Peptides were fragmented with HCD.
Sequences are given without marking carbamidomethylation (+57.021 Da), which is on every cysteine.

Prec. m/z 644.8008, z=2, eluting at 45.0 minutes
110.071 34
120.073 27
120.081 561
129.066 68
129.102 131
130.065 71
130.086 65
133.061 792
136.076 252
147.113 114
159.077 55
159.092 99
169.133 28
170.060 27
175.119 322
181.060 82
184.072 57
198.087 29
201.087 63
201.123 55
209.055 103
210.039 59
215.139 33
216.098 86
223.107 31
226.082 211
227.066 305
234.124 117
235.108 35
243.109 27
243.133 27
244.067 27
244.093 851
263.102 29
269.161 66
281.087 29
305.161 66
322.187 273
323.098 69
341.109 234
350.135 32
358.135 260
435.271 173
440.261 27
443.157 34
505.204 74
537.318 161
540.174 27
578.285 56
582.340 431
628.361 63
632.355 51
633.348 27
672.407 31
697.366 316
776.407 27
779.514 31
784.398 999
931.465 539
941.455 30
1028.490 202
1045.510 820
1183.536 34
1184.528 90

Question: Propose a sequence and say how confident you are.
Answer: DQNFSDFLFR - 0.99

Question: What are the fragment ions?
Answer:
y6	784.398
b2	244.093
y8	1045.510
imm(F)	120.081
y7	931.465
y4	582.340
y1	175.119
y5	697.366
b2-NH3	227.066
y2	322.187
b3	358.135
b3-NH3	341.109
b2-H2O	226.082
y8-NH3	1028.490
y3	435.271
a2	216.098
b4	505.204
y2-NH3	305.161
y9-H2O 2+	578.285
internal FS	235.108
internal FSD	350.135
internal DF	263.102
internal QN	243.109

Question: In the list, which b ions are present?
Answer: b2, b3 and b4.

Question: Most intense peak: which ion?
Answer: The signal at m/z 784.398 is annotated y6: the last 6 residues (SDFLFR), charge 1+.

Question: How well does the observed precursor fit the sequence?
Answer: Using the theoretical m/z of 644.8015, one obtains an error of -1.0 ppm.